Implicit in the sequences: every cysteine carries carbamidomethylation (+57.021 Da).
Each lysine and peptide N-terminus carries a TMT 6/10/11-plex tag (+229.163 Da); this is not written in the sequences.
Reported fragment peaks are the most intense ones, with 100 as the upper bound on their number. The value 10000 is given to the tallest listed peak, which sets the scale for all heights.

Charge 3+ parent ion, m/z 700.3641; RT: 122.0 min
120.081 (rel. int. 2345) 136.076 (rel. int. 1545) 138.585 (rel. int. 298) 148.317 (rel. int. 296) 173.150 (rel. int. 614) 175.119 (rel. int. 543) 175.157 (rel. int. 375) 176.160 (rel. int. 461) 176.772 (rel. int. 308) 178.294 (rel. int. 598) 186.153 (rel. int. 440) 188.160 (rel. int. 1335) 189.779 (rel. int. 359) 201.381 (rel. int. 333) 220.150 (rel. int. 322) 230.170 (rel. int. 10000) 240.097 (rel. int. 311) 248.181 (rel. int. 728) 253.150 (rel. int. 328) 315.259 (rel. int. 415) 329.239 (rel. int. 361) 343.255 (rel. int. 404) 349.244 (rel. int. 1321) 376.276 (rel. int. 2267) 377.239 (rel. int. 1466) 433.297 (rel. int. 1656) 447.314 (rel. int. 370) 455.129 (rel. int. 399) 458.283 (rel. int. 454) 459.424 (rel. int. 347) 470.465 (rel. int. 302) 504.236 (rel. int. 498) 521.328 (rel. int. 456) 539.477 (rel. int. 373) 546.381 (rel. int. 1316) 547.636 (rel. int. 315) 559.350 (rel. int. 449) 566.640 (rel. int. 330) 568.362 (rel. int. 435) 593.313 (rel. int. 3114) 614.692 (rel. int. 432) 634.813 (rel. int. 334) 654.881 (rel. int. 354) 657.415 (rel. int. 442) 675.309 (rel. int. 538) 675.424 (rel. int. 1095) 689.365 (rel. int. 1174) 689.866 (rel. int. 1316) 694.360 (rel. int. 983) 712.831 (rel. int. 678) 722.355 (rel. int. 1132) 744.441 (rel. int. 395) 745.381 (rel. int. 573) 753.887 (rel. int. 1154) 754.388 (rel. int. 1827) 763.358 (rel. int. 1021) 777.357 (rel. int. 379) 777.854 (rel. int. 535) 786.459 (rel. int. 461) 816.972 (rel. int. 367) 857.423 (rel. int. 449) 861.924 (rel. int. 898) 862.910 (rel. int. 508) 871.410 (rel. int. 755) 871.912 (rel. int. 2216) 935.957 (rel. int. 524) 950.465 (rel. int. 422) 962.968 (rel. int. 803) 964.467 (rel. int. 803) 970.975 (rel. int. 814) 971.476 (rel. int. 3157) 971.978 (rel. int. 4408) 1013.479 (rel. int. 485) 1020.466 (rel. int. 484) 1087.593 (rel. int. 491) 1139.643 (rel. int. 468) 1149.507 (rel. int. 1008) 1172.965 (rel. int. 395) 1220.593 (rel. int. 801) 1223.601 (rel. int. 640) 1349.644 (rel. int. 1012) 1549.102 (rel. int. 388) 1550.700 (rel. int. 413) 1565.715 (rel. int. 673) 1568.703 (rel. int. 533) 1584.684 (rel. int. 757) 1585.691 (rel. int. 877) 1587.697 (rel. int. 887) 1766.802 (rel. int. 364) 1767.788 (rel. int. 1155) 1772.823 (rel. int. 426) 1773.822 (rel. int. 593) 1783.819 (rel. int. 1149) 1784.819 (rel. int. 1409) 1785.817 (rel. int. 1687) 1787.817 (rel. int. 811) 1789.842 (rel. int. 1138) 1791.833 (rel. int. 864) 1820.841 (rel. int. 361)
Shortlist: {"FTDEYQLFEELGK, carrying a sodium ion in place of a proton (+21.982 Da) at an undetermined site": "90%"}
Protein match: Calcium/calmodulin-dependent protein kinase type II subunit delta (Camk2d, Q6PHZ2)
Position in protein: 10-22
Precursor neutral mass: 2098.070 Da
Matched peaks:
| m/z | ion |
|---|---|
| 120.08 | Imm-F |
| 136.08 | Imm-Y |
| 230.17 | tag ion |
| 349.24 | a1 |
| 376.28 | y1 |
| 377.24 | b1 |
| 433.30 | y2 |
| 546.38 | y3 |
| 593.31 | b3 |
| 657.42 | y4-H2O |
| 675.42 | y4 |
| 689.37 | y9++ |
| 689.87 | y9++ iso1 |
| 694.36 | p-H2O+++ |
| 722.36 | b4 |
| 753.89 | y10++ |
| 754.39 | y10++ iso1 |
| 861.92 | y12++ |
| 1013.48 | b6 |

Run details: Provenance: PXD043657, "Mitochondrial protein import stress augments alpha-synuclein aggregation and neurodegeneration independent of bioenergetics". Species of origin: Mus musculus. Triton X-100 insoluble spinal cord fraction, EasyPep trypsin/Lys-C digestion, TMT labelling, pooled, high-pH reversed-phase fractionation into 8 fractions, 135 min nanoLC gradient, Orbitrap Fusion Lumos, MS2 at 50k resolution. Sample conditions: material: spinal cord, Triton X-100 insoluble fraction; extract: 0.5% Triton X-100 insoluble fraction. Enzyme: trypsin. The instrument in this experiment was Orbitrap Fusion Lumos.